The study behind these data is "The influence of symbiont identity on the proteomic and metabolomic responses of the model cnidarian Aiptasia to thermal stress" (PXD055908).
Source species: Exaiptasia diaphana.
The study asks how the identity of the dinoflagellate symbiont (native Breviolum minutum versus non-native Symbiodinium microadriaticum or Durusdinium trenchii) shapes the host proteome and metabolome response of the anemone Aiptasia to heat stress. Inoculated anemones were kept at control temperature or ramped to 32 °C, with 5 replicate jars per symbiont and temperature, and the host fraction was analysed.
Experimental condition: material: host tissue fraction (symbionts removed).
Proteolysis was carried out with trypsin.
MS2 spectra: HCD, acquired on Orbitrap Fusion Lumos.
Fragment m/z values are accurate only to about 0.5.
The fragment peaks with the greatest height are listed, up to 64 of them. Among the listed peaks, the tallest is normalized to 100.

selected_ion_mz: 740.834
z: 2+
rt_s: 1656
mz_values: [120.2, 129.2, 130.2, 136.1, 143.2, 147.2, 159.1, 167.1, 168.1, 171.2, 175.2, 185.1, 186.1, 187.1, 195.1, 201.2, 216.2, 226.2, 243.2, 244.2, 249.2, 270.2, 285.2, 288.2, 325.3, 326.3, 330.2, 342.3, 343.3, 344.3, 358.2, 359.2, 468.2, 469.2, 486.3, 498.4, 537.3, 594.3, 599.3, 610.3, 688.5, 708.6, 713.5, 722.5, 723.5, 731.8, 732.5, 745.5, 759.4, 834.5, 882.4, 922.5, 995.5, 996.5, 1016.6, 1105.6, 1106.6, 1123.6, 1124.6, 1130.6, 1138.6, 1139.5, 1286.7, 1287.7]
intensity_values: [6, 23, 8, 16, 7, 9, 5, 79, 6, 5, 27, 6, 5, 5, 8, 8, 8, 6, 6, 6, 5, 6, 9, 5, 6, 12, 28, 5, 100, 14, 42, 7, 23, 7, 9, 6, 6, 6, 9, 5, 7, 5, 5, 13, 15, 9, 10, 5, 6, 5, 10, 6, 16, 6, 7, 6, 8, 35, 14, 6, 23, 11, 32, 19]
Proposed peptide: H[Carbamidomethyl]YQLC[Carbamidomethyl]YTDPAR
Reliability: leaning, 70%
Other possibilities: [Carbamidomethyl]-HYQLC[Carbamidomethyl]YTDPAR (doubtful, 15%)
The site of the modification is ambiguous.
Ions assigned, taking the likeliest candidate: {"y(3)": 343.3, "a(1)": 167.1, "b(2)": 358.2, "y(9)": 1123.6, "y(10)": 1286.7, "a(2)": 330.2, "y(1)": 175.2, "b(8)": 1138.6, "b(3)-H2O": 468.2, "y(10) iso1": 1287.7, "imm(Y)": 136.1, "y(8)": 995.5, "y(9) iso1": 1124.6, "y(6)": 722.5, "y(3)-NH3": 326.3, "b(8) iso1": 1139.5, "y(7)": 882.4, "b(3)": 486.3, "prec-H2O++": 731.8, "b(4)": 599.3, "y(9)-NH3": 1106.6, "b(2) iso1": 359.2, "y(9)-H2O": 1105.6, "y(8) iso1": 996.5, "b(6)": 922.5, "b(5)": 759.4, "y(3)-H2O": 325.3, "y(8)++": 498.4}